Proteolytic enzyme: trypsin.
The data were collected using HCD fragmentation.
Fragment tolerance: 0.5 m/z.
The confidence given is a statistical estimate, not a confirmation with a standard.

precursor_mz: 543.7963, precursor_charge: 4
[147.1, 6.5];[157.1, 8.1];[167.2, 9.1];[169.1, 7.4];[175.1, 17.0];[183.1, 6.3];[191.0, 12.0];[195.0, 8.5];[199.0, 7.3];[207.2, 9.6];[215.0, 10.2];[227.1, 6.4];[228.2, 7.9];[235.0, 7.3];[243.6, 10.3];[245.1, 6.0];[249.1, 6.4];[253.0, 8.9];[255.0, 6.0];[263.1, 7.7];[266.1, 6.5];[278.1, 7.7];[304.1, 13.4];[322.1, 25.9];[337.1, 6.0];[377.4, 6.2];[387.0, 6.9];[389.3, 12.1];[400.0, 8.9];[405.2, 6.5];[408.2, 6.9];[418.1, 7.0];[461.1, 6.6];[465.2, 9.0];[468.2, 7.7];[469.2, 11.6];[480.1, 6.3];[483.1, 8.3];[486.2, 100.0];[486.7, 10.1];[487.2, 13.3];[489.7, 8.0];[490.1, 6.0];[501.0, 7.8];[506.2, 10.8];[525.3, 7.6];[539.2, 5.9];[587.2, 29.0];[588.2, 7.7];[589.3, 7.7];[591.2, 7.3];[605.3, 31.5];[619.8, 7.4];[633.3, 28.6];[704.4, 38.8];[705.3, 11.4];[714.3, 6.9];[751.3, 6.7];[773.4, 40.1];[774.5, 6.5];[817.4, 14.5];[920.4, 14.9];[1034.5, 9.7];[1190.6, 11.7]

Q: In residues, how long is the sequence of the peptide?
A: 21 residues long.

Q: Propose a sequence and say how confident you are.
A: ALHPSVPAFGGSSFLAFPTLR
Posterior probability: 0.99

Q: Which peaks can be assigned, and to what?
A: y1+ (175.1) | y3+ (389.3) | y3++ (195.0) | y4+ (486.2) | y4++ (243.6) | y5+ (633.3) | y6+ (704.4) | y7+ (817.4) | b3+ (322.1) | b5+ (506.2) | b6+ (605.3) | b8+ (773.4) | b9+ (920.4) | y4-H2O+ (468.2) | y4-NH3+ (469.2) | y11-H2O++ (589.3) | b3-H2O+ (304.1) | b6-H2O+ (587.2) | b13-H2O+ (1190.6) | a2+ or y1-H2O+ (157.1) | b11+ or y9-NH3+ (1034.5) | b6-H2O+ M+1 (588.2) | y6+ M+1 (705.3) | b8+ M+1 (774.5)

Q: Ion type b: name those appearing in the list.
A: b3, b5, b6, b8 and b9.

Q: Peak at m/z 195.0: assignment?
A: Ion: y3++. m/z: 195.0. Corresponds to the last 3 residues (TLR), charge 2+.

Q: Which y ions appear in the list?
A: y1, y3, y4, y5, y6 and y7.

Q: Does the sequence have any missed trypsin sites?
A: Zero missed sites.